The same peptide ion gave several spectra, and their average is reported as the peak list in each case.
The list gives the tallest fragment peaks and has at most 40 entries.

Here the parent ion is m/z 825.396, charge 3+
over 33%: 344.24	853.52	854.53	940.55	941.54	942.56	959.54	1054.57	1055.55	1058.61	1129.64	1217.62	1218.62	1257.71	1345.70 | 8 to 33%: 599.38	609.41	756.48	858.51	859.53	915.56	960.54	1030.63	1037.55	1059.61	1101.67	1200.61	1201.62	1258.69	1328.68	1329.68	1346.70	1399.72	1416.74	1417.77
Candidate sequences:
1. RADPASPYTVAQYNSPFEFTGR | 90%
Calculated mass: 2473.1662 Da
Fragment annotation:
y7	853.52
b9-H2O	941.54
y9	1054.57
y10	1217.62
y8	940.55
b9	959.54
y9 13C	1055.55
y10 13C	1218.62
y7 13C	854.53
b11	1129.64
b9-H2O 13C	942.56
b10	1058.61
b12	1257.71
y11	1345.70
b8	858.51
y12	1416.74
a10	1030.63
y5	609.41
y9-NH3	1037.55
y11-NH3	1328.68
y11 13C	1346.70
b12 13C	1258.69
b9 13C	960.54
b10 13C	1059.61
y12 13C	1417.77
y10-NH3	1200.61
y6	756.48
a11	1101.67
b8 13C	859.53
y11-NH3 13C	1329.68
y12-NH3	1399.72
y10-NH3 13C	1201.62

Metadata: The sample originates from Zea mays. How were the ions fragmented? By HCD. The fragment scans are low resolution (about ±0.5 m/z).